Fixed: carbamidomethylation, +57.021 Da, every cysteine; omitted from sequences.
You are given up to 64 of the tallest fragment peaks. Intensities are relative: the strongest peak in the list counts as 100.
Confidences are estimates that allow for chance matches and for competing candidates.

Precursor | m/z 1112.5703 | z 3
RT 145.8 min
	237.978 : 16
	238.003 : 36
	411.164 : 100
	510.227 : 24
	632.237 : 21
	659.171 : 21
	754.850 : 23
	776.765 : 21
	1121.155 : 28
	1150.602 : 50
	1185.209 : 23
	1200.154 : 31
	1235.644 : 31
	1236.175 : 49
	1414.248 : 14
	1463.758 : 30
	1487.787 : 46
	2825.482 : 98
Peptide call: (pyro)-QGGNAVDAAVAVGYALAVTHPQAGNLGGGGFMLLR, weak, 60% / something unlisted, weak, 40%
Measured neutral mass: 3334.689 Da
Fragment ions: 411.164 -> b5, 510.227 -> b6, 1150.602 -> y23 2+, 1200.154 -> y24 2+, 1235.644 -> y25 2+, 1487.787 -> y15

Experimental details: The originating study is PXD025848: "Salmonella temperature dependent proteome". Taxonomy: Salmonella enterica subsp. enterica serovar Typhimurium str. 14028S. The study examines how Salmonella Typhimurium adapts its proteome to growth outside the host, combining nutrient-rich (LB) or minimal (PCN) medium with growth temperatures from 8 °C to 37 °C. Whole-cell lysates of wild-type cultures at late-log phase were analysed by label-free quantification, with three biological replicates per condition. Each lower temperature was compared with 37 °C in the same medium. Experimental condition: strain: 14028s (NCTC 12023); genotype: wild type; material: whole cell lysate; treatment: growth temperature 20 °C; medium: LB medium. enzyme=trypsin. Spectra from Q Exactive.